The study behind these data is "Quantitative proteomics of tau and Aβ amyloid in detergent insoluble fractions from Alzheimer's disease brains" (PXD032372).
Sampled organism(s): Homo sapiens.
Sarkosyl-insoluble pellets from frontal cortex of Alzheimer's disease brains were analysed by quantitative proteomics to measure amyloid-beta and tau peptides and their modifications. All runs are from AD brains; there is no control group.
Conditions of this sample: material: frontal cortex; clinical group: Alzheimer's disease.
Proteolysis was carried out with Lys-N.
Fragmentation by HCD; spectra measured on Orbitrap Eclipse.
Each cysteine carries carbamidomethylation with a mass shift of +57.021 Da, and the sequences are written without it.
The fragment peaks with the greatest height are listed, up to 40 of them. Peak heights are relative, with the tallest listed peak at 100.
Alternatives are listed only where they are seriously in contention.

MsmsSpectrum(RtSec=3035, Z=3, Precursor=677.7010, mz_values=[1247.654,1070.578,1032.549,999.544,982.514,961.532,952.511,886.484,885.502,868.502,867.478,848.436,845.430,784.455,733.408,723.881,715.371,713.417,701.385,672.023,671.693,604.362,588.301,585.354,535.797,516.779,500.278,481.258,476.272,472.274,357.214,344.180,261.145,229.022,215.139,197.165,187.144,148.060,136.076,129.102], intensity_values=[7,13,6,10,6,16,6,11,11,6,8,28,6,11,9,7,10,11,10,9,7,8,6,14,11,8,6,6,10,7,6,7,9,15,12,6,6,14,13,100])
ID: KTIEIQATNALDEKSKLE, 99%
Share of listed intensity explained: 62%; Bonds covered: 13 of 17; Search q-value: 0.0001; Source protein: Leucine zipper transcription factor-like protein 1 (LZTFL1, Q9NQ48); Residues: 169-186; Precursor neutral mass: 2030.081 Da
Ions assigned: 148.060: y1, 261.145: y2, 476.272: y4, 604.362: y5, 733.408: y6, 848.436: y7, 961.532: y8, 481.258: y8 2+, 1032.549: y9, 516.779: y9 2+, 1247.654: y11, 723.881: y13 2+, 472.274: b4, 585.354: b5, 713.417: b6, 357.214: b6 2+, 784.455: b7, 885.502: b8, 999.544: b9, 500.278: b9 2+, 1070.578: b10, 535.797: b10 2+, 715.371: y13-NH3 2+, 867.478: b8-H2O, 982.514: b9-NH3, 671.693: precursor-H2O 3+, 672.023: precursor-NH3 3+, 187.144: internal TI-CO, 215.139: internal TI, 344.180: internal TIE